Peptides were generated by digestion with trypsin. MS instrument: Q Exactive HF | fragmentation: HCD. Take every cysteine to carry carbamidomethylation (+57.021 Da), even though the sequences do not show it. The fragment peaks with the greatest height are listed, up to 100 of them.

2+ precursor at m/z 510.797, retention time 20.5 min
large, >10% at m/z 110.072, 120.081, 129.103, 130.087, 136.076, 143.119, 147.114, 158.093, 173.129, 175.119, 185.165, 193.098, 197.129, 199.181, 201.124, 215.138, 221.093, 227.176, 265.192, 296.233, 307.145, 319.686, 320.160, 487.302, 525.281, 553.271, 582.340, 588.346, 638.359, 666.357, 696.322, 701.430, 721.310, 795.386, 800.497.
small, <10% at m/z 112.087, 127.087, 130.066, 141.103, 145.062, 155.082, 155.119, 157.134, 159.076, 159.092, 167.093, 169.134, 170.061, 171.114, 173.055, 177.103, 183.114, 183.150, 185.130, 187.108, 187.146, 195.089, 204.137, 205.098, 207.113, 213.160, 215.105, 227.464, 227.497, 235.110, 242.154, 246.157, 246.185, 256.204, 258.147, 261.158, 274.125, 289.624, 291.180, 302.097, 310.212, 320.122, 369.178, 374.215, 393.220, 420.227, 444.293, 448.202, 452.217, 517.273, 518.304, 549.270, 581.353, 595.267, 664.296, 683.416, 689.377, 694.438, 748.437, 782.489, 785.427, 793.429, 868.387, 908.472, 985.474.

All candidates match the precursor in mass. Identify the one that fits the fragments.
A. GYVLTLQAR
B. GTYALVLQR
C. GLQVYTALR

A - GYVLTLQAR. b and y ions matched: 9 for A, 2 for B and 2 for C.

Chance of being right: 99%
Explained peaks:
175.119 y1
246.157 y2
374.215 y3
487.302 y4
588.346 y5
701.430 y6
800.497 y7
221.093 b2
320.160 b3
158.093 y1-NH3
683.416 y6-H2O
782.489 y7-H2O
193.098 a2
112.087 R-NH3 immonium
136.076 Y immonium